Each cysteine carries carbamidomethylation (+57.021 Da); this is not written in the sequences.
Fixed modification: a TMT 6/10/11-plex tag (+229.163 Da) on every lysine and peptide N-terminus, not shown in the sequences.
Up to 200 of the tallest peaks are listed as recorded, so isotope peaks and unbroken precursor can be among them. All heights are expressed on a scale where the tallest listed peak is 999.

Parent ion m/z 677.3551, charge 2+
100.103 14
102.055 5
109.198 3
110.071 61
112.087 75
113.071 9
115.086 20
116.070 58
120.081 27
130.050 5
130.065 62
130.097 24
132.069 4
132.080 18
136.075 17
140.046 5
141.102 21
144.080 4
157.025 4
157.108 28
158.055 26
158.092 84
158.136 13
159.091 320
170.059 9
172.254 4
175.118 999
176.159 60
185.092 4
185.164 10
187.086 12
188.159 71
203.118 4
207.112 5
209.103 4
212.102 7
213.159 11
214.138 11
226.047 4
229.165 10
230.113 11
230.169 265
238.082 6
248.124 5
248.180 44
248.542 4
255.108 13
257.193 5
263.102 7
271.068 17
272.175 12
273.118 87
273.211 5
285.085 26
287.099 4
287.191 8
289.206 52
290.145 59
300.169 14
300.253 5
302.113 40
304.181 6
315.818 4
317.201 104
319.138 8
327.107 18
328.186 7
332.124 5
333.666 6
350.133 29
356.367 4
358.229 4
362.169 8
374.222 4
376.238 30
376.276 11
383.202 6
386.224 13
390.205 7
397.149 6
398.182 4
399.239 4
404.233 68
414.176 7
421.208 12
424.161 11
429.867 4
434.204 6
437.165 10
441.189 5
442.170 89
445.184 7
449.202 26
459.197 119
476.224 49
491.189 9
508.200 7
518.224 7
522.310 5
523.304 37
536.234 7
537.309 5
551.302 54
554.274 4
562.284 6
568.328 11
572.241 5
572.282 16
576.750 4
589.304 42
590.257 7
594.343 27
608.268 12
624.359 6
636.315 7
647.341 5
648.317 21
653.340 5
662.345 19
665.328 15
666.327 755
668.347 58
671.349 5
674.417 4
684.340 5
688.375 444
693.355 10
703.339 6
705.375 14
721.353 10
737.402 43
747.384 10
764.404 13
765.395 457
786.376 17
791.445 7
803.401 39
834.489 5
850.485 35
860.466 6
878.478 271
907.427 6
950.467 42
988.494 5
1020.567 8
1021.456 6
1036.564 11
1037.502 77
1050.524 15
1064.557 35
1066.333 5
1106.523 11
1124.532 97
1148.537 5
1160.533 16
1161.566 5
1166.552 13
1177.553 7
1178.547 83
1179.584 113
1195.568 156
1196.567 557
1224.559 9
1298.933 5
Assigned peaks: 112.087 Imm-R-NH3, 120.081 Imm-F, 157.108 y1-H2O+, 158.092 y1-NH3+, 159.091 Imm-W, 175.118 y1+, 185.164 internal-VI-CO, 213.159 internal-VI, 230.169 cleaved tag, 263.102 internal-FD, 272.175 internal-IW-CO, 273.118 y2-NH3+, 289.206 a1+, 290.145 y2+, 300.169 internal-IW, 302.113 internal-WD, 317.201 b1+, 328.186 internal-DVI, 332.124 internal-SFD-H2O, 350.133 internal-SFD, 362.169 internal-FDV, 376.238 a2+, 386.224 b2-H2O+, 399.239 internal-VIW, 404.233 b2+, 449.202 internal-SFDV, 459.197 y3-NH3+, 476.224 y3+, 523.304 a3+, 551.302 b3+, 572.282 y4-NH3+, 589.304 y4+, 648.317 b4-H2O+, 666.327 b4+, 668.347 p-H2O++, 671.349 y5-NH3+, 688.375 y5+, 737.402 a5+, 747.384 b5-H2O+, 765.395 b5+, 786.376 y6-NH3+, 803.401 y6+, 850.485 a6+, 860.466 b6-H2O+, 878.478 b6+, 950.467 y7+, 1036.564 a7+, 1037.502 y8+, 1064.557 b7+, 1161.566 b8-H2O+, 1179.584 b8+
ID: SSFDVIWDR
Est. probability: 99%
Modified residues: only the fixed ones
Elemental formula: C59[13C]4H93N14[15N]O18
Share of listed intensity explained: 70%
Backbone bonds with an ion: 8 of 8
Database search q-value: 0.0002
Protein: Thiopurine S-methyltransferase (NEMVEDRAFT_v1g83542, A7RJ34)
Protein positions: 99-107
Stretches of unproven order: none

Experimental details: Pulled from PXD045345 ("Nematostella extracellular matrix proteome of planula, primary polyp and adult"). Taxon: Nematostella vectensis. The sample: material: decellularized mesoglea (extracellular matrix). Peptides were produced with trypsin as the protease. MS/MS acquired on Q Exactive.